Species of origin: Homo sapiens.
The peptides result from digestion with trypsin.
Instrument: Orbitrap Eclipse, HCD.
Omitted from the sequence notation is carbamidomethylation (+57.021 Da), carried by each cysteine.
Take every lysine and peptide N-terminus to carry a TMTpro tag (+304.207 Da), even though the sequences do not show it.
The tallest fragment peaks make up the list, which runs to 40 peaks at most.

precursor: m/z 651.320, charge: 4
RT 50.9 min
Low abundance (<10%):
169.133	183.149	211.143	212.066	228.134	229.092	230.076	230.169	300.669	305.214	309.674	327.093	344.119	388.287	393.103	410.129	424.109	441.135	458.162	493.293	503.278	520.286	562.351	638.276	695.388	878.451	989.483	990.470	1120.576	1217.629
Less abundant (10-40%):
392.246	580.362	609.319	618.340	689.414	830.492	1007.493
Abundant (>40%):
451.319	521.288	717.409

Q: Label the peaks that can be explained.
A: [(183.149, "int PL-CO"), (211.143, "int PL"), (228.134, "int IN"), (229.092, "int NN"), (230.076, "int ND"), (305.214, "whole tag"), (344.119, "int NND"), (392.246, "b1"), (410.129, "int LES[Phospho]"), (451.319, "y1"), (458.162, "int NNDN"), (493.293, "a2"), (503.278, "b2-H2O"), (521.288, "b2"), (562.351, "y2-H2O"), (580.362, "y2"), (609.319, "y8-H3PO4^2+"), (618.340, "b3"), (689.414, "a4"), (695.388, "y3"), (717.409, "b4"), (830.492, "b5"), (878.451, "y5-H3PO4"), (1007.493, "y6-H3PO4"), (1120.576, "y7-H3PO4"), (1217.629, "y8-H3PO4")]

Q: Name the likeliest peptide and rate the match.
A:
* SEPVINNDNPLES[Phospho]NDEK [secure, 99%]

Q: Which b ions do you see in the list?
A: b1, b2, b3, b4 and b5.

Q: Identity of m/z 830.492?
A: The ion b5 accounts for m/z 830.492: the first 5 residues (SEPVI), charge 1+.

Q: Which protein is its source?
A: Nuclear autoantigen Sp-100 (SP100, P23497), residues 350 to 366.

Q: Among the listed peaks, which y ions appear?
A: y1, y2 and y3.